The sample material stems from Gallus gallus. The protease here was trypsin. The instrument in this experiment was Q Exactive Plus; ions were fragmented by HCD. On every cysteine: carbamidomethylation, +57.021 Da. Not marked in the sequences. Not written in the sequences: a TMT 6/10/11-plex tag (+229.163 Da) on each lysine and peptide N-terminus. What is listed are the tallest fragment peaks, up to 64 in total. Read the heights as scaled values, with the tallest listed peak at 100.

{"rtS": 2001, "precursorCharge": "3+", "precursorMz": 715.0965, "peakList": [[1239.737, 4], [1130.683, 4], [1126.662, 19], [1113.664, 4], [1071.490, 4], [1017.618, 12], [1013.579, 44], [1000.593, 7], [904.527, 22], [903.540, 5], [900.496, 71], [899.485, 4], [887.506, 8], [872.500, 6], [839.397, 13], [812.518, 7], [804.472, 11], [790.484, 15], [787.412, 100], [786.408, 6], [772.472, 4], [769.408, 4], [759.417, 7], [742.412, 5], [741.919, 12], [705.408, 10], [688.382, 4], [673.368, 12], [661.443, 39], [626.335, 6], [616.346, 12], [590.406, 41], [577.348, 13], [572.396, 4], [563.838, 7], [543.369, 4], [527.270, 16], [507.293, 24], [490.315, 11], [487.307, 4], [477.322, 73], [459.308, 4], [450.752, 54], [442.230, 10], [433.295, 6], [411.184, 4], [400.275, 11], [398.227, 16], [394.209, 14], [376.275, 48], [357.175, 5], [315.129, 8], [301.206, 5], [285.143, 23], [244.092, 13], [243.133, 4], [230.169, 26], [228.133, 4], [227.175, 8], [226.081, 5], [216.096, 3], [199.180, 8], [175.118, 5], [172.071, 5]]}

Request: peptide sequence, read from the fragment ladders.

The precursor, m/z 715.0965 with charge state 3+, has neutral mass 2142.268 Da.

y ions read from the C-terminal end; the starting point is water plus a proton (19.018):
y1 376.275: +357.257 = K(+229.16)
y2 477.322: +101.047 = T
y3 590.406: +113.084 = L/I
y4 661.443: +71.037 = A
y5 790.484: +129.041 = E
y6 904.527: +114.043 = N
y7 1017.618: +113.091 = L/I
From the end of the y ladder to the whole peptide (MH+): 1125.66 = a gap, not read here

b ladder, read from the N-terminal end, beginning with a proton (1.007):
b1 301.206: +300.199 = A with the terminal +229.16
b2 400.275: +99.069 = V
b3 487.307: +87.032 = S
b4 616.346: +129.039 = E
b5 673.368: +57.022 = G
b6 787.412: +114.044 = N
b7 900.496: +113.084 = L/I
b8 1013.579: +113.083 = L/I
b9 1126.662: +113.083 = L/I
b10 1239.737: +113.075 = L/I

The matched peptide is AVSEGNLLLLNEALTK, calculated mass 2142.267 Da. Telling L from I takes more than these masses.

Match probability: 0.99
Annotated peaks: 172.071 GN internal, 199.180 LL-CO internal, 216.096 NE-CO internal, 226.081 NE-H2O internal, 227.175 LL internal, 228.133 NL internal, 230.169 intact tag, 244.092 NE internal, 301.206 b1, 315.129 NEA internal, 357.175 LNE internal, 376.275 y1, 400.275 b2, 459.308 a3, 477.322 y2, 487.307 b3, 572.396 y3-H2O, 590.406 y3, 616.346 b4, 661.443 y4, 673.368 b5, 759.417 a6, 769.408 b6-H2O, 772.472 y5-H2O, 787.412 b6, 790.484 y5, 872.500 y14(2+), 887.506 y6-NH3, 900.496 b7, 904.527 y6, 1000.593 y7-NH3, 1013.579 b8, 1017.618 y7, 1113.664 y8-NH3, 1126.662 b9, 1239.737 b10